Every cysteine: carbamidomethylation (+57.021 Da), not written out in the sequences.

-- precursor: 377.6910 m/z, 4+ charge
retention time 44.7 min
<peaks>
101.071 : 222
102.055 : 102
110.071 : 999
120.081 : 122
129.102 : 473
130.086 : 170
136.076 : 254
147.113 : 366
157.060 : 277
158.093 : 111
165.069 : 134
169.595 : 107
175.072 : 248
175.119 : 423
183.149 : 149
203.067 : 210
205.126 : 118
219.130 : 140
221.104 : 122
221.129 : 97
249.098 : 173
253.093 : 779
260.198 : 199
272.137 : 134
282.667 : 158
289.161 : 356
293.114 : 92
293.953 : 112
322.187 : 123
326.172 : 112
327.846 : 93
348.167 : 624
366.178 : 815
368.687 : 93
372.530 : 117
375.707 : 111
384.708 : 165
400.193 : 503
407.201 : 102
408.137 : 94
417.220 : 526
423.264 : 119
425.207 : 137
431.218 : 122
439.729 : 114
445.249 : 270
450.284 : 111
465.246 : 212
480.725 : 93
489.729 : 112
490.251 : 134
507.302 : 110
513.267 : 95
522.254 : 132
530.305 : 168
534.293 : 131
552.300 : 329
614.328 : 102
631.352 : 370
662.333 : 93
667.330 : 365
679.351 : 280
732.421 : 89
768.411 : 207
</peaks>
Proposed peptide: HDLVM[+15.9949]QHTLQNR 99%
Mods: oxidation on M5 | Formula: C62H102N22O20S | Theoretical neutral mass: 1506.7361 Da | Mass error: -0.8 ppm | Matched intensity: 52% | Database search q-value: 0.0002 | Source protein: Mitochondrial escape protein 2 (YME2, P32843) | Observed mass: 1506.735 Da | Residues the ladder does not order: H1-D2, M5-Q6
Ions assigned: 101.071 immonium Q, 110.071 immonium H, 158.093 y1-NH3, 175.119 y1, 253.093 b2, 272.137 y2-NH3, 289.161 y2, 348.167 b3-H2O, 366.178 b3, 375.707 y6-H2O++, 384.708 y6++, 400.193 y3-NH3, 407.201 b10+++, 417.220 y3, 439.729 y7-H2O++, 465.246 b4, 480.725 b8-H2O++, 489.729 b8++, 522.254 y8++, 530.305 y4, 614.328 y5-NH3, 631.352 y5, 768.411 y6

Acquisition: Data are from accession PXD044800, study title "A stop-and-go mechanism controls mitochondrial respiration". Sample organism: Saccharomyces cerevisiae. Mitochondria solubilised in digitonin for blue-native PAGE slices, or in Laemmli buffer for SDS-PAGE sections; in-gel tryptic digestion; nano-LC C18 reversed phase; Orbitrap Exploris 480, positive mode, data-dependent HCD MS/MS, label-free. Proteins were cut into peptides with trypsin. Which instrument? Orbitrap Exploris 480.